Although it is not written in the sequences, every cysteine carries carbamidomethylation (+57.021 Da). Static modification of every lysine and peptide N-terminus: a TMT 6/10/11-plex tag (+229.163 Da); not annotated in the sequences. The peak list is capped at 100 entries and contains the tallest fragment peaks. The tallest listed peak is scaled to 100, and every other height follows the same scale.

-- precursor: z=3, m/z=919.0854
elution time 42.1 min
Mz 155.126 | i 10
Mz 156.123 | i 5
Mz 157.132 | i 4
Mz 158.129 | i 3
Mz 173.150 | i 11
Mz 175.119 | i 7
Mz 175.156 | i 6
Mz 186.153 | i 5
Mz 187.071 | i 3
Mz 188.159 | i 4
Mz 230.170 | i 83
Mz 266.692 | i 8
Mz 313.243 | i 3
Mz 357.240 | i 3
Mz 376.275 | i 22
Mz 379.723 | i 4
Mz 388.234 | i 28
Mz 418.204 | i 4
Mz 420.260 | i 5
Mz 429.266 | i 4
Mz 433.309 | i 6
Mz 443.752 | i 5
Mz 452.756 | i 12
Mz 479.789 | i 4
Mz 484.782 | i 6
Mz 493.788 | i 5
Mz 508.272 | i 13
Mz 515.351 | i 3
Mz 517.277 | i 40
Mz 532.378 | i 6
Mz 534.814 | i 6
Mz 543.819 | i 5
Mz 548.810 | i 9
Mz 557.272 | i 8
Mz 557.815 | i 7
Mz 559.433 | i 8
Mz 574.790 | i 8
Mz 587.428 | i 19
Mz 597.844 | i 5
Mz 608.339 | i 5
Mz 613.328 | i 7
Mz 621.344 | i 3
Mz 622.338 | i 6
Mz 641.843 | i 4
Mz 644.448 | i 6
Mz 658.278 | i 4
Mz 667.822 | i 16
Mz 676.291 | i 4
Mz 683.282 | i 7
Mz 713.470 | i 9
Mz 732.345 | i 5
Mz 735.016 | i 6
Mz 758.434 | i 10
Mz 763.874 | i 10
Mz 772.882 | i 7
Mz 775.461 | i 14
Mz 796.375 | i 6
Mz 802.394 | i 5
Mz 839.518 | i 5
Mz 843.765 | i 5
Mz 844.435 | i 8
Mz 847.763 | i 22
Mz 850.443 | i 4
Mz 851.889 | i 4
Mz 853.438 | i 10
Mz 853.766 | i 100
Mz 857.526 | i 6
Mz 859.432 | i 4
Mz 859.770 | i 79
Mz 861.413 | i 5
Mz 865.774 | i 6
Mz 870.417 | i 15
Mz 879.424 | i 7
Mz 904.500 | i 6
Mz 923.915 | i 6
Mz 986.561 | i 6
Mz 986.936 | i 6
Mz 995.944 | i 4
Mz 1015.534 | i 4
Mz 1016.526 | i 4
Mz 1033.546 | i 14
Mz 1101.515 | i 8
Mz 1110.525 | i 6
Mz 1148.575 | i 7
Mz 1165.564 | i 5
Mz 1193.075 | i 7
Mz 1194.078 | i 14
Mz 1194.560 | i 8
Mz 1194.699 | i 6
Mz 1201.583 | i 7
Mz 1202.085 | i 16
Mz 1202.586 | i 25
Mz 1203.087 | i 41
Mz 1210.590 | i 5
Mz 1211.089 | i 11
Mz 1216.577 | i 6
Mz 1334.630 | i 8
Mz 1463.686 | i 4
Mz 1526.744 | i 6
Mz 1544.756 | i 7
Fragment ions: 376.275 is y(1) +K; 532.378 is y(2) +R; 266.692 is y(2)(2+); 775.461 is y(5) +GGE; 388.234 is y(5)(2+); 904.500 is y(6) +E; 452.756 is y(6)(2+); 1033.546 is y(7) +E; 517.277 is y(7)(2+); 1148.575 is y(8) +D; 574.790 is y(8)(2+); 1334.630 is y(10) +GE; 667.822 is y(10)(2+); 1463.686 is y(11) +E; 732.345 is y(11)(2+); 796.375 is y(12)(2+) +Q; 587.428 is b(1) +K; 644.448 is b(2) +G; 515.351 is y(2)-17; 758.434 is y(5)-17; 379.723 is y(5)-17(2+); 443.752 is y(6)-18(2+); 1015.534 is y(7)-18; 1016.526 is y(7)-17; 508.272 is y(7)-18(2+); 851.889 is y(13)-18(2+); 923.915 is y(15)-98(2+); 713.470 is b(3)-98; 357.240 is b(3)-98(2+); 559.433 is a(1); 230.170 is whole tag
Suggested sequence: KGS(ph)GS(ph)EQEGEDEEGGERK (confidence 0.99)
Modifications: phosphorylation on S3 and phosphorylation on S5
Formula: C97[13C]12H180N27[15N]3O48P2
Cleavages seen: 11 of 17
Protein: RNA polymerase-associated protein CTR9 homolog (CTR9, Q6PD62)
Location: 939-956
Observed mass: 2754.234 Da

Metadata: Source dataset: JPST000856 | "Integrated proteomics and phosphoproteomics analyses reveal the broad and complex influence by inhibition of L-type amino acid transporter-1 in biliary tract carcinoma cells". Source organism: Homo sapiens. Conditions of this sample: strain: HuCCT1; material: biliary tract cancer cells; extract: IMAC phosphopeptide enrichment. Digestion enzyme: trypsin. Source instrument: Q Exactive.